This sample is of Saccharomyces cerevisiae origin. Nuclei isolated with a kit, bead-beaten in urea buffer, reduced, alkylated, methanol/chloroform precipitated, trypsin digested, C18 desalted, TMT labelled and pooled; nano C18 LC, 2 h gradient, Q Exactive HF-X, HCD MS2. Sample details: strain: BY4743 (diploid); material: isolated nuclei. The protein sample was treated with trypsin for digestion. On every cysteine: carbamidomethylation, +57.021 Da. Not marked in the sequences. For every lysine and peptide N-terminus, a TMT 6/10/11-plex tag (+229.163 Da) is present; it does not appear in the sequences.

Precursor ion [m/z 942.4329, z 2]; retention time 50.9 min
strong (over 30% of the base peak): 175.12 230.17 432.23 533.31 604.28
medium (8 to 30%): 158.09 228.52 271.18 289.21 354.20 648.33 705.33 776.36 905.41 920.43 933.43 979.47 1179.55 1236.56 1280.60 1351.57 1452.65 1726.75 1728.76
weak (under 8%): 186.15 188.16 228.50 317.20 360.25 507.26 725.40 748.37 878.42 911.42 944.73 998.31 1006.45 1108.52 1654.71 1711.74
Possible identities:
1) SDGDTAETTEDSGTLR | 0.99
Mods: only the fixed ones
Calculated mass: 1882.8595 Da
Error: -4.4 ppm
Cleavages seen: 10 of 15
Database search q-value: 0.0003
Protein match: Pre-rRNA-processing protein IPI1 (IPI1, P38803)
Location: 230-245
Species: Saccharomyces cerevisiae
Measured neutral mass: 1882.851 Da
Order taken from the database: G3-D4, T9-E10, S12-L15
Ion assignments: 158.09 y1-NH3; 175.12 y1; 230.17 whole tag; 271.18 y2-NH3; 289.21 a1; 317.20 b1; 432.23 b2; 533.31 y5; 604.28 b4; 648.33 y6; 705.33 b5; 748.37 a6; 776.36 b6; 878.42 y8; 905.41 b7; 933.43 precursor-H2O++; 979.47 y9; 1006.45 b8; 1108.52 y10; 1179.55 y11; 1236.56 b10; 1280.60 y12; 1351.57 b11; 1452.65 y14